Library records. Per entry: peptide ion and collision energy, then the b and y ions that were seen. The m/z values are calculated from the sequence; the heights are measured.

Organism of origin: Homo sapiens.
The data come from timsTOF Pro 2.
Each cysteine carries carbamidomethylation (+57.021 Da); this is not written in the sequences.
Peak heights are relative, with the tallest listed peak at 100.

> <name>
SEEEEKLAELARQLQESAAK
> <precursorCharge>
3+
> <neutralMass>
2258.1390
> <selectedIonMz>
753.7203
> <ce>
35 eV
mz        rel. int. assignment
217.082   49        b2
346.124   41        b3
376.219   37        y4
515.786   63        y9^2+
607.846   100       y11^2+
615.298   33        b11^2+
707.886   63        y13^2+
732.305   21        b6
764.428   31        y14^2+
828.476   40        y15^2+
845.389   36        b7
874.463   27        y8
877.950   31        b15^2+
892.997   44        y16^2+
916.426   29        b8
942.471   45        b16^2+
957.518   48        y17^2+
985.987   62        b17^2+
1021.505  47        b18^2+
1022.039  73        y18^2+
1057.024  60        b19^2+
1101.601  32        y10
1626.833  30        b14

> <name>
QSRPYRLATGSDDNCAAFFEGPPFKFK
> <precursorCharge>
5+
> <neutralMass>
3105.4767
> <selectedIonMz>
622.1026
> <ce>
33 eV
mz        rel. int. assignment
294.181   18        y2
382.229   34        y6^2+
410.739   19        y7^2+
422.276   23        y3
451.254   26        b7^2+
475.261   17        y8^2+
486.772   21        b8^2+
537.296   19        b9^2+
548.795   43        y9^2+
565.807   19        b10^2+
569.345   17        y4
609.323   18        b11^2+
622.329   20        y10^2+
632.315   4         b5
657.848   5         y11^2+
666.397   27        y5
666.836   100       b12^2+
693.366   20        y12^2+
724.350   37        b13^2+
763.450   31        y6
773.382   12        y13^2+
781.371   66        b14^2+
820.472   35        y7
887.917   22        y15^2+
896.905   17        b16^2+
932.424   11        b17^2+
949.514   6         y8
1005.958  20        b18^2+
1096.583  12        y9
1243.651  10        y10
1314.688  9         y11
1545.756  4         y13

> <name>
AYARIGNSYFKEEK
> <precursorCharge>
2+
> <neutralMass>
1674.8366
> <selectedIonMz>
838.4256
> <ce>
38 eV
mz        rel. int. assignment
276.155   100       y2
405.198   75        y3
680.361   31        y5
843.425   34        y6
996.490   33        b9
1271.653  40        b11
1441.743  43        y12

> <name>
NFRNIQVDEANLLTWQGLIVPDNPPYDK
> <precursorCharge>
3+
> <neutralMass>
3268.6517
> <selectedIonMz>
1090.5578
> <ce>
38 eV
mz        rel. int. assignment
262.140   15        y2
418.220   21        b3
522.256   22        y4
558.775   25        b9^2+
619.309   47        y5
664.348   22        y12^2+
707.857   17        b12^2+
728.378   24        y13^2+
733.352   14        y6
764.399   19        b13^2+
773.405   9         b6
814.923   16        b14^2+
821.417   13        y14^2+
848.378   13        y7
871.941   17        y15^2+
872.474   13        b7
907.963   15        b15^2+
945.431   100       y8
971.992   26        b16^2+
985.025   24        y17^2+
1000.503  19        b17^2+
1042.047  16        y18^2+
1044.500  56        y9
1057.045  40        b18^2+
1077.565  15        y19^2+
1113.587  30        b19^2+
1116.543  10        b9
1157.584  34        y10
1163.121  56        b20^2+
1187.580  7         b10
1199.600  23        y21^2+
1270.668  5         y11
1301.623  13        b11
1326.182  19        b23^2+
1327.689  35        y12
1455.748  12        y13
1527.791  8         b13
1562.280  11        b27^2+
1641.827  16        y14

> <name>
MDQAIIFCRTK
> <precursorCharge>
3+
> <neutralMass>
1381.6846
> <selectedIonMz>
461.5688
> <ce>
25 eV
mz        rel. int. assignment
247.075   100       b2
248.160   48        y2
404.262   16        y3
412.726   63        y6^2+
446.170   50        b4
469.268   68        y7^2+
504.787   89        y8^2+
559.254   53        b5
564.292   59        y4
568.816   64        y9^2+
626.329   34        y10^2+
711.361   76        y5
824.445   76        y6
937.529   34        y7
1008.566  41        y8

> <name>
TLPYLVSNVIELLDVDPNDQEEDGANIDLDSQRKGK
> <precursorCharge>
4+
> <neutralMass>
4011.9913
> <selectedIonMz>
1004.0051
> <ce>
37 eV
mz        rel. int. assignment
215.139   100       b2
312.192   63        b3
352.214   93        y6^2+
475.255   44        b4
523.783   51        y9^2+
588.339   46        b5
687.408   67        b6
701.376   71        y13^2+
703.421   49        y6
774.440   25        b7
818.448   58        y7
888.483   28        b8
931.532   23        y8
951.961   52        y17^2+
987.551   30        b9
1066.496  50        y19^2+
1100.635  16        b10
1115.023  98        y20^2+
1172.536  97        y21^2+
1222.070  34        y22^2+
1229.678  52        b11
1279.584  34        y23^2+
1336.126  41        y24^2+
1344.723  43        y12
1455.846  31        b13
1513.731  68        y27^2+

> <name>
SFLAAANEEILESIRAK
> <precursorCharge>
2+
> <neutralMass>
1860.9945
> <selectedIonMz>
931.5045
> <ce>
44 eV
mz        rel. int. assignment
235.108   58        b2
348.192   100       b3
419.229   43        b4
490.266   63        b5
561.303   60        b6
574.367   78        y5
675.346   27        b7
703.410   32        y6
804.389   32        b8
816.494   66        y7
929.578   85        y8
933.431   45        b9
1046.515  31        b10
1058.620  64        y9
1159.599  66        b11
1187.663  36        y10
1288.642  15        b12
1301.706  18        y11
1372.743  27        y12
1443.780  31        y13
1514.817  32        y14

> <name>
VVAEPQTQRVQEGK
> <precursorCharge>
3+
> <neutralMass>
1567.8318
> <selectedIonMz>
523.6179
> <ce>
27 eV
mz        rel. int. assignment
333.177   21        y3
399.224   32        b4
422.735   2         y7^2+
461.235   7         y4
560.304   9         y5
585.815   100       y10^2+
618.838   20        b11^2+
650.336   24        y11^2+
685.855   97        y12^2+
725.383   14        b7
735.389   20        y13^2+
844.464   15        y7
945.511   19        y8
1073.570  13        y9
1170.623  11        y10
1370.702  2         y12

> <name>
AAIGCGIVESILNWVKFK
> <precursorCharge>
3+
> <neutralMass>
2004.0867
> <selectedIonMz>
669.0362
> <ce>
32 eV
mz        rel. int. assignment
256.166   52        b3
422.276   30        y3
521.345   62        y4
567.837   73        y9^2+
681.893   65        y11^2+
707.424   59        y5
766.945   44        y13^2+
821.467   53        y6
846.961   47        y14^2+
871.434   21        b9
875.471   100       y15^2+
932.013   97        y16^2+
934.551   59        y7
1047.635  28        y8
1263.710  24        y10
1362.778  15        y11